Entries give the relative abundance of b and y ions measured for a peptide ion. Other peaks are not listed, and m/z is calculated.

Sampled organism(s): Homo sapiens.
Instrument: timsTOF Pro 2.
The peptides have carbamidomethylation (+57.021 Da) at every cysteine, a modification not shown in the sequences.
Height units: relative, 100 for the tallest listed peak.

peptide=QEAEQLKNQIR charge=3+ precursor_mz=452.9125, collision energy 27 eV
(329.1456) 20 "b3"
(329.7034) 29 "y5++"
(386.2454) 31 "y6++"
(414.2165) 20 "b7++"
(416.2616) 30 "y3"
(450.2747) 35 "y7++"
(458.1881) 4 "b4"
(471.2380) 24 "b8++"
(514.7960) 27 "y8++"
(530.3045) 100 "y4"
(550.3146) 72 "y9++"
(586.2467) 22 "b5"
(614.8359) 26 "y10++"
(658.3995) 37 "y5"
(771.4835) 35 "y6"
(899.5421) 12 "y7"
(941.4687) 4 "b8"
(1028.5847) 8 "y8"

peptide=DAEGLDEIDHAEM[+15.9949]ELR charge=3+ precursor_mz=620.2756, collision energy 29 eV
(288.2030) 16 "y2"
(316.1139) 18 "b3"
(373.1354) 19 "b4"
(417.2456) 6 "y3"
(451.2134) 38 "y7++"
(486.2195) 16 "b5"
(508.7269) 37 "y8++"
(564.2810) 25 "y4"
(565.2690) 32 "y9++"
(601.2464) 19 "b6"
(629.7902) 29 "y10++"
(687.3037) 55 "y11++"
(693.3236) 16 "y5"
(743.8458) 20 "y12++"
(764.3607) 36 "y6"
(772.3565) 100 "y13++"
(836.8778) 33 "y14++"
(872.3964) 16 "y15++"
(901.4196) 17 "y7"
(1016.4466) 9 "y8"
(1129.5306) 16 "y9"

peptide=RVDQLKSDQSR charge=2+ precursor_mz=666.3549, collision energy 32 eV
(256.1768) 100 "b2"
(371.2037) 71 "b3"
(390.2096) 46 "y3"
(499.2623) 11 "b4"
(592.2686) 42 "y5"
(612.3464) 43 "b5"
(720.3635) 47 "y6"
(740.4413) 54 "b6"
(942.5003) 37 "b8"
(961.5062) 90 "y8"
(1076.5331) 22 "y9"
(1157.5909) 77 "b10"
(1175.6014) 46 "y10"

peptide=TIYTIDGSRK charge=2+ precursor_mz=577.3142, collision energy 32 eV
(215.1390) 21 "b2"
(378.2024) 25 "b3"
(447.2674) 46 "y4"
(479.2500) 17 "b4"
(562.2944) 78 "y5"
(675.3784) 28 "y6"
(707.3610) 14 "b6"
(776.4261) 64 "y7"
(851.4146) 22 "b8"
(939.4894) 100 "y8"
(1052.5735) 19 "y9"

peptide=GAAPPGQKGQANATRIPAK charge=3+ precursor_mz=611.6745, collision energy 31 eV
(200.1030) 21 "b3"
(297.1557) 20 "b4"
(315.2027) 23 "y3"
(428.2867) 21 "y4"
(563.8200) 19 "y11++"
(584.3879) 10 "y5"
(627.8675) 23 "y12++"
(685.4355) 9 "y6"
(703.3684) 29 "b15++"
(720.4075) 34 "y14++"
(756.4727) 19 "y7"
(759.9104) 17 "b16++"
(764.4050) 21 "b9"
(768.9339) 100 "y15++"
(817.4603) 63 "y16++"
(843.9554) 15 "b18++"
(852.9788) 24 "y17++"
(870.5156) 16 "y8"
(888.4974) 13 "y18++"
(892.4636) 10 "b10"
(941.5527) 8 "y9"
(1069.6113) 13 "y10"
(1126.6327) 21 "y11"
(1254.7277) 13 "y12"

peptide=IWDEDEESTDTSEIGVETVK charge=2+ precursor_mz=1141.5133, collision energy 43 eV
(246.1812) 21 "y2"
(347.2289) 80 "y3"
(415.1976) 63 "b3"
(476.2715) 64 "y4"
(632.3614) 100 "y6"
(659.2672) 63 "b5"
(745.4454) 50 "y7"
(788.3098) 48 "b6"
(917.3523) 48 "b7"
(961.5201) 36 "y9"
(1004.3843) 57 "b8"
(1062.5677) 57 "y10"
(1105.4320) 32 "b9"
(1177.5947) 36 "y11"
(1220.4590) 37 "b10"
(1278.6423) 46 "y12"
(1321.5066) 46 "b11"
(1365.6744) 13 "y13"
(1408.5387) 12 "b12"
(1494.7169) 26 "y14"

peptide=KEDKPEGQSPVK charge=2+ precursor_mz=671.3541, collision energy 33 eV
(343.2340) 80 "y3"
(373.1718) 44 "b3"
(501.2667) 49 "b4"
(615.3461) 100 "y6"
(784.3835) 37 "b7"
(841.4414) 46 "y8"
(969.5364) 64 "y9"
(1084.5634) 27 "y10"
(1195.5953) 43 "b11"
(1213.6060) 54 "y11"

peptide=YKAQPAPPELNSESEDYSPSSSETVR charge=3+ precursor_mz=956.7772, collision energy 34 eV
(491.2613) 53 "b4"
(659.3511) 23 "b6"
(678.3417) 48 "y6"
(713.3541) 43 "b13++"
(821.3914) 83 "b15++"
(862.4265) 51 "y8"
(943.9161) 46 "y17++"
(949.4585) 36 "y9"
(960.4365) 50 "b17++"
(982.4993) 64 "b9"
(1003.9525) 46 "b18++"
(1008.4374) 100 "y18++"
(1052.4789) 86 "b19++"
(1105.4902) 11 "y20++"
(1112.5219) 49 "y10"
(1183.0270) 62 "b22++"
(1227.5488) 90 "y11"
(1512.7329) 54 "b14"

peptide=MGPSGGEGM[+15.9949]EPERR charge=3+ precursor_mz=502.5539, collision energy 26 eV
(279.1613) 4 "y4++"
(331.2201) 37 "y2"
(373.1540) 30 "b4"
(445.7111) 42 "y7++"
(538.7431) 25 "y9++"
(557.3154) 30 "y4"
(567.2538) 51 "y10++"
(610.7698) 58 "y11++"
(659.2962) 38 "y12++"
(673.2610) 24 "b8"
(687.8069) 100 "y13++"
(820.2964) 10 "b9"
(1046.3917) 25 "b11"

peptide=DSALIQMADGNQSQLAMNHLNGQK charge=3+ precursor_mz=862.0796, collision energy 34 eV
(274.1034) 75 "b3"
(332.1928) 29 "y3"
(387.1874) 58 "b4"
(500.2715) 98 "b5"
(563.2953) 32 "y10++"
(628.3301) 30 "b6"
(670.8406) 71 "y12++"
(696.3787) 23 "y6"
(734.8699) 6 "y13++"
(759.3705) 7 "b7"
(791.8914) 40 "y14++"
(810.4217) 37 "y7"
(820.4021) 55 "y15++"
(830.4077) 55 "b8"
(877.9156) 68 "y16++"
(913.4341) 85 "y17++"
(941.4622) 29 "y8"
(945.4346) 29 "b9"
(978.9543) 65 "y18++"
(1012.4993) 26 "y9"
(1042.9836) 100 "y19++"
(1099.5256) 79 "y20++"
(1116.4990) 26 "b11"
(1156.0677) 46 "y21++"
(1191.5863) 38 "y22++"
(1244.5576) 16 "b12"
(1340.6740) 31 "y12"

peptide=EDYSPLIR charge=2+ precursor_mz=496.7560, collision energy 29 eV
(245.0768) 8 "b2"
(288.2030) 17 "y2"
(401.2871) 22 "y3"
(408.1401) 21 "b3"
(495.1722) 4 "b4"
(498.3398) 100 "y4"
(585.3719) 47 "y5"
(705.3090) 18 "b6"
(748.4352) 37 "y6"
(863.4622) 29 "y7"

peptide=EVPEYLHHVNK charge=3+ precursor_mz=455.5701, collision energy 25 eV
(229.1183) 28 "b2"
(261.1557) 30 "y2"
(360.2242) 13 "y3"
(374.2166) 13 "y6++"
(455.2137) 21 "b4"
(455.7483) 8 "y7++"
(497.2831) 20 "y4"
(503.2431) 16 "b8++"
(520.2696) 16 "y8++"
(568.7960) 100 "y9++"
(634.3420) 22 "y5"
(747.4260) 18 "y6"
(868.4199) 23 "b7"
(910.4894) 19 "y7"
(1039.5320) 14 "y8"